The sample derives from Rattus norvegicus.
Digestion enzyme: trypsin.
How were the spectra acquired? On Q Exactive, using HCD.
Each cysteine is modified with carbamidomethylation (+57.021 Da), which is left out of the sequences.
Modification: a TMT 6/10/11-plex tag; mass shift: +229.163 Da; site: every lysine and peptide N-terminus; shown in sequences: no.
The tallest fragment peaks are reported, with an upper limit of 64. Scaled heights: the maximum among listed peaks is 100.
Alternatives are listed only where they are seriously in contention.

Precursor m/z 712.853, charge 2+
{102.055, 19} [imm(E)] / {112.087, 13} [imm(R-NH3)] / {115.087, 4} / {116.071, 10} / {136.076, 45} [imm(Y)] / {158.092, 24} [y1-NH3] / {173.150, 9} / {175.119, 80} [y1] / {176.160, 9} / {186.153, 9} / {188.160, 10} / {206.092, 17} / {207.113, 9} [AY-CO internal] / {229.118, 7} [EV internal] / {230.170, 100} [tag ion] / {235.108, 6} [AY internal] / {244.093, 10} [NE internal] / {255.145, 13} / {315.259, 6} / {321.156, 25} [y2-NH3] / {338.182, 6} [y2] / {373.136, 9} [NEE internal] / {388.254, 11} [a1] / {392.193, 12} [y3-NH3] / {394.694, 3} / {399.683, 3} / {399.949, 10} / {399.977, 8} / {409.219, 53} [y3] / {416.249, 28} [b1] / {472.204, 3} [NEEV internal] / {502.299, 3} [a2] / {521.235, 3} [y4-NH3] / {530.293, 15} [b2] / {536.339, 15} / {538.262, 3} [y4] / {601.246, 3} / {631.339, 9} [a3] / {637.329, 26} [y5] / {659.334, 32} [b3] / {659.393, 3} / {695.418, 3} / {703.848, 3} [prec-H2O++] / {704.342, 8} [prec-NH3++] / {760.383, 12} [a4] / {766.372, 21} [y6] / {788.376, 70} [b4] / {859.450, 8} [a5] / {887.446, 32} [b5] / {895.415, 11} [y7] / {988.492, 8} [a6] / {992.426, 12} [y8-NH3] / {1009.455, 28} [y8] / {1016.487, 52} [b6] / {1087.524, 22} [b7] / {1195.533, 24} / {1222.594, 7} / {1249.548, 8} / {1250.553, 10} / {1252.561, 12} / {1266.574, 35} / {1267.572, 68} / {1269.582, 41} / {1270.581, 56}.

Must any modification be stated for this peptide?
None.

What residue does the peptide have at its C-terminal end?
That is arginine (R).

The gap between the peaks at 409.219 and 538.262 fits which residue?
The gap is 129.043, which matches glutamate (E), residue mass 129.043.

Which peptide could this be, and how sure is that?
- WNEEVEAYR: 99%

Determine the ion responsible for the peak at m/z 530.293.
m/z 530.293: b2, the first 2 residues (WN), charge 1+.

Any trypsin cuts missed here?
No, none.

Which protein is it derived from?
Apolipoprotein A-I (Apoa1, P04639), residues 131 to 139.